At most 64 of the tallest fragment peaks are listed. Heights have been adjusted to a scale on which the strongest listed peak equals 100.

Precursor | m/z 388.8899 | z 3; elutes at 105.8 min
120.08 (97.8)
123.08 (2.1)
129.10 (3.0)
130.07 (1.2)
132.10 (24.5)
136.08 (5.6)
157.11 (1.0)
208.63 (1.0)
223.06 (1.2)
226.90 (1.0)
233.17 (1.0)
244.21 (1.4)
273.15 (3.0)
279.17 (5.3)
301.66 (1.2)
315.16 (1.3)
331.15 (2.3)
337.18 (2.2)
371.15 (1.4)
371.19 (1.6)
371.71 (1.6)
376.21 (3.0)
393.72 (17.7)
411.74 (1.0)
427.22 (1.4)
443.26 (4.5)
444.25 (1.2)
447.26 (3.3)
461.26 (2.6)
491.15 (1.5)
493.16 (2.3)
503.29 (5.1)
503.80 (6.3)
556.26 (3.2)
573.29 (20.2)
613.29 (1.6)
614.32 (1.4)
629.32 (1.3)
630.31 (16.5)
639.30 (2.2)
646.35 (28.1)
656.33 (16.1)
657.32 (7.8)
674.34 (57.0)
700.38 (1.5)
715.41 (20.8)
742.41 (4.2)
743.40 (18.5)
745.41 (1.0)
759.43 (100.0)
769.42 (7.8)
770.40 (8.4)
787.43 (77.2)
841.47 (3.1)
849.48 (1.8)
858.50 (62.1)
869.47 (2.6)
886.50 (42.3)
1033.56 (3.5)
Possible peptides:
1. RRMETIVFL [99%]
Mods: none
Formula: C52H89N15O13S
Theoretical neutral mass: 1163.6485 Da
Mass error: -0.5 ppm
Protein match: Protein-L-isoaspartate O-methyltransferase domain-containing protein 2 (PCMTD2, Q9NV79)
Position in protein: 285-293
Measured neutral mass: 1163.648 Da
Peak labels:
120.08,imm. F
132.10,y1
157.11,b2++
279.17,y2
427.22,b3-NH3
444.25,b3
556.26,b4-NH3
573.29,b4
646.35,a5
656.33,b5-H2O
657.32,b5-NH3
674.34,b5
759.43,a6
769.42,b6-H2O
770.40,b6-NH3
787.43,b6
858.50,a7
869.47,b7-NH3
886.50,b7
1033.56,b8

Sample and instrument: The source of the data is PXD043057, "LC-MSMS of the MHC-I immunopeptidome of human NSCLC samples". The biological source of the sample is Homo sapiens. Sample conditions: material: lung tumor tissue; clinical group: non-small cell lung carcinoma; extract: MHC class I immunoprecipitation (W6/32), eluted peptides. Enzyme field: none; sample not digested. MS instrument: orbitrap.